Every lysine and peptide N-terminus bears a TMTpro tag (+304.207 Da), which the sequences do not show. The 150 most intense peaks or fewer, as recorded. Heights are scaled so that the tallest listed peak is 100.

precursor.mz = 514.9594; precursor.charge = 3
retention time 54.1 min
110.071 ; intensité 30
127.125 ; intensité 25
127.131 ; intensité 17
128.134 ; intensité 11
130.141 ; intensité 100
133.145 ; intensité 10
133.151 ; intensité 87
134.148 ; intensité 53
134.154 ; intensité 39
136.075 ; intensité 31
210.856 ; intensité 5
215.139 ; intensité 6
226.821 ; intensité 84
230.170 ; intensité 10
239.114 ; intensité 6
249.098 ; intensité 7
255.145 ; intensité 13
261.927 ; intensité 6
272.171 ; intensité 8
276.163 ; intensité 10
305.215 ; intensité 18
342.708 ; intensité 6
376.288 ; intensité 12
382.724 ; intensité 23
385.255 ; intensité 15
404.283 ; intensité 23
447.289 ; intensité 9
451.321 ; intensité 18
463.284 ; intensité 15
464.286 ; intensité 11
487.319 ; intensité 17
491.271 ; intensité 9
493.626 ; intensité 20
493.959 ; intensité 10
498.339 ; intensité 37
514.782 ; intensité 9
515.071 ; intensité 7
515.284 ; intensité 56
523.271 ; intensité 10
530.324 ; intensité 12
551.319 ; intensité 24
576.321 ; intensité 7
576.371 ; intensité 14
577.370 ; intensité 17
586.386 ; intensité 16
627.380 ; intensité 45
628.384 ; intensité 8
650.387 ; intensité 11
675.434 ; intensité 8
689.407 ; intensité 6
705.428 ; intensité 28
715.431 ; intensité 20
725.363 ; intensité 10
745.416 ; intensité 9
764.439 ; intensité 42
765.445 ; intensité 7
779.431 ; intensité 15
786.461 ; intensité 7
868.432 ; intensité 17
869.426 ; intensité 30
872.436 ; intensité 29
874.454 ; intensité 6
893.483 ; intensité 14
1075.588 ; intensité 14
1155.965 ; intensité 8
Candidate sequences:
1. VM(+15.99)VEHEILPR, confident, 99%
Formula: C62[13C]7H116N16[15N]2O19S | Error: +0.2 ppm | Matched intensity: 61% | Cleavages seen: 8 of 9 | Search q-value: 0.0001 | Observed mass: 1541.856 Da
Annotated peaks: 272.171 = y2, 385.255 = y3, 498.339 = y4, 627.380 = y5, 764.439 = y6, 382.724 = y6^2+, 893.483 = y7, 404.283 = b1, 551.319 = b2, 650.387 = b3, 779.431 = b4, 523.271 = b6^2+, 255.145 = y2-NH3, 1075.588 = y9-CH4SO, 487.319 = b2-CH4SO, 586.386 = b3-CH4SO, 715.431 = b4-CH4SO, 376.288 = a1, 493.626 = precursor-CH4SO^3+, 110.071 = immonium H, 305.215 = cleaved tag, 127.125 = tag reporter, 127.131 = tag reporter, 128.134 = tag reporter, 130.141 = tag reporter, 133.145 = tag reporter, 133.151 = tag reporter, 134.148 = tag reporter, 134.154 = tag reporter, 493.959 = precursor-CH4SO^3+ isotope, 628.384 = y5 isotope, 765.445 = y6 isotope

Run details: The enzyme used for digestion was trypsin. Spectra from Orbitrap Fusion Lumos.